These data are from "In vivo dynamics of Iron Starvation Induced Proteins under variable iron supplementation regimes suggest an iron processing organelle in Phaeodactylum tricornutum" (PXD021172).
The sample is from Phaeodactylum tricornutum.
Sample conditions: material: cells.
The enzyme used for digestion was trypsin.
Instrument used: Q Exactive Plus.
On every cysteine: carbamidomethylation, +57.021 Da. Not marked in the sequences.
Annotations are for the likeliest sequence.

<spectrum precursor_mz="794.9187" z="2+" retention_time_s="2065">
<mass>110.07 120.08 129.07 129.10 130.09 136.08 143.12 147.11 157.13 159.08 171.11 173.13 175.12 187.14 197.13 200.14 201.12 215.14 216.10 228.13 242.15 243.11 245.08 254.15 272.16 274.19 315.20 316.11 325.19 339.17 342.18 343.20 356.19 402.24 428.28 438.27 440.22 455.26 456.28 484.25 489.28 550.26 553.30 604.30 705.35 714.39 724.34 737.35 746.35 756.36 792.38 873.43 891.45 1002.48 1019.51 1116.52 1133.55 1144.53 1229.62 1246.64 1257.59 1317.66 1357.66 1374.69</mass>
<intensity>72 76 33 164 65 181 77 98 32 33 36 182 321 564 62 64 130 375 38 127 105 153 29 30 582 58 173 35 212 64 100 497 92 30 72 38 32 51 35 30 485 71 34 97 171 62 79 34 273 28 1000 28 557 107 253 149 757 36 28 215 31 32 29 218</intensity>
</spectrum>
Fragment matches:
m/z 792.38: y(7)
m/z 1133.55: y(10)
m/z 272.16: b(3)
m/z 187.14: a(2)
m/z 891.45: y(8)
m/z 343.20: b(4)
m/z 489.28: y(4)
m/z 215.14: b(2)
m/z 175.12: y(1)
m/z 1019.51: y(9)
m/z 1374.69: y(13)
m/z 1246.64: y(11)
m/z 325.19: b(4)-H2O
m/z 315.20: a(4)
m/z 705.35: y(6)
m/z 243.11: NQ internal
m/z 1116.52: y(10)-NH3
m/z 228.13: IN internal
m/z 1002.48: y(9)-NH3
m/z 242.15: LGA internal
m/z 342.18: NQV internal
m/z 604.30: y(5)
m/z 356.19: INQ internal
m/z 143.12: LG-CO internal
m/z 428.28: a(5)
m/z 200.14: IN-CO internal
m/z 197.13: b(2)-H2O
m/z 274.19: y(2)
m/z 455.26: INQV internal
m/z 216.10: SQ internal
m/z 438.27: b(5)-H2O
m/z 171.11: LG internal
m/z 456.28: b(5)
m/z 553.30: b(6)-NH3
m/z 129.07: GA internal
m/z 402.24: y(3)
m/z 254.15: b(3)-H2O
m/z 1357.66: y(13)-NH3
m/z 1229.62: y(11)-NH3
Best hit: TLGAINQVSTDSQVR
P(correct): 99%
Mods: none; Formula: C65H113N21O25; Calculated monoisotopic mass: 1587.8216 Da; Error: +0.8 ppm; Source protein: Uncharacterized protein (PTTT1_LOCUS16261, A0A8J9S304); Protein positions: 254-268; Protein's organism: Phaeodactylum tricornutum; Neutral mass: 1587.823 Da; Residues whose order the peaks leave open: T1-L2